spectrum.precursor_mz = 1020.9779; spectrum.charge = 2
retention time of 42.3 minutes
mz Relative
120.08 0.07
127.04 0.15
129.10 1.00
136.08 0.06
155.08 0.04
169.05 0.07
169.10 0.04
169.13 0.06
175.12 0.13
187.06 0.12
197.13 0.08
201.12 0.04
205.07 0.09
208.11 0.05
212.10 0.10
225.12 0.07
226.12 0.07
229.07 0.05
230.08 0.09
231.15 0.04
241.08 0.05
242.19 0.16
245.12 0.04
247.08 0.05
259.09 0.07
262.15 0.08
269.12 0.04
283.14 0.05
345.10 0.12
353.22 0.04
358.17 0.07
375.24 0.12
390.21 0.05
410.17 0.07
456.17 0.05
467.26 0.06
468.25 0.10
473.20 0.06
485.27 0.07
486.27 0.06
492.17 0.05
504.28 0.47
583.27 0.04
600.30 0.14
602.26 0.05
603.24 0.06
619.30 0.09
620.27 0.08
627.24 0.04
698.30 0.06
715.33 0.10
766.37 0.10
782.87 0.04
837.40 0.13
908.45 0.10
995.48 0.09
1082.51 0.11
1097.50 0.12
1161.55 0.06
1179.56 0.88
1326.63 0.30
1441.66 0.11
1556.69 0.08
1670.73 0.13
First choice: (+42.01)-SLKNDDFPSSAAFDEISR
Confidence in the match: confident
Also possible: none close
Mods: acetylation on the N-terminus
Molecular formula: C88H133N23O33
Order not shown by the fragments: S1-K3
What each peak is:
1179.56,y(11)
504.28,y(4)
1326.63,y(12)
242.19,int LK
600.30,b(5)
175.12,y(1)
1670.73,y(15)
837.40,y(7)
345.10,int NDD
375.24,y(3)
1441.66,y(13)
1082.51,y(10)
766.37,y(6)
468.25,b(4)-NH3
908.45,y(8)
715.33,b(6)
619.30,y(5)
230.08,int ND
995.48,y(9)
1556.69,y(14)
262.15,y(2)
485.27,b(4)
120.08,immonium F
225.12,b(2)-H2O
358.17,int KND
473.20,int KNDD
486.27,y(4)-H2O
1161.55,y(11)-H2O
467.26,b(4)-H2O
698.30,b(6)-NH3
492.17,int NDDF
245.12,y(2)-NH3
583.27,b(5)-NH3
353.22,b(3)-H2O
201.12,int IS

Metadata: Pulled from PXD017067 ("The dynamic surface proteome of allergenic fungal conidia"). Experimental condition: organism: Alternaria alternata; material: resting conidia. The protein sample was treated with trypsin for digestion. The spectra were recorded on Q Exactive.